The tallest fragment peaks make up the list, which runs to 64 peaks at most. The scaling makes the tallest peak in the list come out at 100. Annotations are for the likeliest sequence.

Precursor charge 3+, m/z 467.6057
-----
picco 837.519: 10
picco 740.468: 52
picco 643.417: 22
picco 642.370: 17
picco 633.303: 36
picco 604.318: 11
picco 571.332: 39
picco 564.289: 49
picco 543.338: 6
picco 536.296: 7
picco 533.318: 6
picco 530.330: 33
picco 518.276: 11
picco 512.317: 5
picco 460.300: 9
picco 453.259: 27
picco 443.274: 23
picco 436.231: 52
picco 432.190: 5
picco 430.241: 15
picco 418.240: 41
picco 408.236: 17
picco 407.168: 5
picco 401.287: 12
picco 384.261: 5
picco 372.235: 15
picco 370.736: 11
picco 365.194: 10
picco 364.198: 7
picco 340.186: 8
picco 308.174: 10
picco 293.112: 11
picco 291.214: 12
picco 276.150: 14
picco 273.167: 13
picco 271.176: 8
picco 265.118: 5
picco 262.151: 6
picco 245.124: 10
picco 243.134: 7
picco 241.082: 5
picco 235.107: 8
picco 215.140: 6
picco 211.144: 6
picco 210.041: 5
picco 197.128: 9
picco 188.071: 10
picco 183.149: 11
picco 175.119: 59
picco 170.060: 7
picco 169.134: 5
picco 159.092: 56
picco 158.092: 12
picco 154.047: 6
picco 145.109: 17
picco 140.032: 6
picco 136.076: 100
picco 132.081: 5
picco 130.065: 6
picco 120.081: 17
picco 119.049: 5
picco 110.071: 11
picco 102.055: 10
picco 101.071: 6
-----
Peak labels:
101.071  immonium Q
102.055  immonium E
136.076  immonium Y
145.109  tag ion
158.092  y1-17
175.119  y1
183.149  PI-28 internal
211.144  PI internal
215.140  IE-28 internal
243.134  IE internal
271.176  y2-17
308.174  b1
340.186  PIE internal
365.194  b2
370.736  y6^2
384.261  y3-17
401.287  y3
408.236  a3
436.231  b3
512.317  y4-18
530.330  y4
536.296  a4
564.289  b4
643.417  y5
740.468  y6
837.519  y7
Proposed peptide: [+144.1021]-YGAQPPIELLR, 99%
Modifications: an iTRAQ 4-plex tag on the N-terminus; Calculated monoisotopic mass: 1399.7945 Da; Precursor mass error: +0.5 ppm; Intensity explained: 52%; Cleavages seen: 9 of 10; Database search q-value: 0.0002; Precursor neutral mass: 1399.795 Da; Residues whose order the peaks leave open: none

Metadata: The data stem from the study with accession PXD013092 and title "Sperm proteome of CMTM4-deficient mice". Sample origin: Mus musculus. Sample details: material: sperm; itraq mix: Cmtm4 knockout and wild type. Digested with trypsin. The experiment used Q Exactive as its mass spectrometer.